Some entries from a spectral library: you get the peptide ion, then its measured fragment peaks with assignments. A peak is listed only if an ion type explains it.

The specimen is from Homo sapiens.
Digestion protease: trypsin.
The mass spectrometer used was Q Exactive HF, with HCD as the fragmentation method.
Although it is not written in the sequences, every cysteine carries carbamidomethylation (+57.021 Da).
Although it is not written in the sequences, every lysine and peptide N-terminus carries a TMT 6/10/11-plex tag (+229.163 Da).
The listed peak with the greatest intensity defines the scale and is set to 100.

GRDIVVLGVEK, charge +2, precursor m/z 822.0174
230.170	100	intact tag
376.276	49	y(1)+
443.293	13	b(2)+
505.318	22	y(2)+
541.293	33	b(3)-NH3+
558.320	22	b(3)+
644.388	22	y(4)-NH3+
654.377	19	b(4)-NH3+
661.408	23	y(4)+
752.466	20	b(5)-H2O+
753.445	27	b(5)-NH3+
757.473	16	y(5)-NH3+
774.492	17	y(5)+
813.503	46	p-NH3++
852.514	25	b(6)-NH3+
873.561	15	y(6)+
965.598	13	b(7)-NH3+
1022.620	10	b(8)-NH3+
1085.713	13	y(8)+
1239.763	13	a(10)+
1267.757	18	b(10)+
Certainty: 99%